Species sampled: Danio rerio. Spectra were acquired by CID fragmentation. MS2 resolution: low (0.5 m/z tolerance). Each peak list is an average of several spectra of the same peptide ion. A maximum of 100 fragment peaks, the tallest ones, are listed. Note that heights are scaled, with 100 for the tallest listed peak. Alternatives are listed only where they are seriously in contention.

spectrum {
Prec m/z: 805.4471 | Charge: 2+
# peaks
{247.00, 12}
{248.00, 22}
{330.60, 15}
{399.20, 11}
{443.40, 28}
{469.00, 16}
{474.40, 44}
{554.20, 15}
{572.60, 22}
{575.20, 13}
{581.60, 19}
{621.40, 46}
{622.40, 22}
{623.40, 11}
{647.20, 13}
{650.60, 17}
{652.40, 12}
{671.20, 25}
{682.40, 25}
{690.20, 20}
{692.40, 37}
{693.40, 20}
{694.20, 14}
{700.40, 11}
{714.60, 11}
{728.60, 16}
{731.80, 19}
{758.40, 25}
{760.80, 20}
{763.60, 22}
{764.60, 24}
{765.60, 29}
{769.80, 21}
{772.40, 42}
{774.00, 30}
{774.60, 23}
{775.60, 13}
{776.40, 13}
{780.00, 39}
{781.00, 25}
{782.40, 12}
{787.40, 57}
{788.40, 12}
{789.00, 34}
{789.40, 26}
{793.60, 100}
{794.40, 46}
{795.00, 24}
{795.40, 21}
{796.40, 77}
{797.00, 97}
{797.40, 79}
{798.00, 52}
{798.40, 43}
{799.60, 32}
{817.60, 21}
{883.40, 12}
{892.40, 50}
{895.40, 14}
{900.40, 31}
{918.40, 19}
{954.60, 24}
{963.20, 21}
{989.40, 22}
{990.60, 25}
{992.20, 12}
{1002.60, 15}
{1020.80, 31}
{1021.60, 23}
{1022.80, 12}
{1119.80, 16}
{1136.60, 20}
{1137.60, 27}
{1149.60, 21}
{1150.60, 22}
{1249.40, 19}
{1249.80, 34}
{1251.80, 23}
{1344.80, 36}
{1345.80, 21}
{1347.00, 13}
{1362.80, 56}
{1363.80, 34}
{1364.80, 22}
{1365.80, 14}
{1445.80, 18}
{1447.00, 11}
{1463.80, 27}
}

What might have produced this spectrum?
#1 VFTIEQVTAM[+15.9949]LLTK [high]

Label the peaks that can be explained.
443.40 is b4-H2O | 474.40 is y4 | 621.40 is y5 | 622.40 is y5 isotope | 682.40 is y12++ | 692.40 is y6 | 693.40 is y6 isotope | 700.40 is b6-H2O | 793.60 is y7 | 794.40 is y7 isotope | 796.40 is prec-H2O++ | 797.40 is prec-NH3++ | 817.60 is b7 | 892.40 is y8 | 918.40 is b8 | 989.40 is b9 | 1002.60 is y9-H2O | 1020.80 is y9 | 1136.60 is b10 | 1149.60 is y10 | 1249.80 is b11 | 1344.80 is b12-H2O | 1362.80 is b12 | 1363.80 is y12 | 1364.80 is y12 isotope | 1445.80 is b13-H2O | 1447.00 is b13-H2O isotope | 1463.80 is b13

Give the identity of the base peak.
mz=793.60; ion=y7; description=the last 7 residues (TAMLLTK), charge 1+

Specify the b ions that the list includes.
b7, b8, b9, b10, b11, b12 and b13.

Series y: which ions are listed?
y4, y5, y6, y7, y8, y9, y10 and y12.

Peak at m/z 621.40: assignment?
The m/z 621.40 peak is y5, meaning the last 5 residues (MLLTK), charge 1+.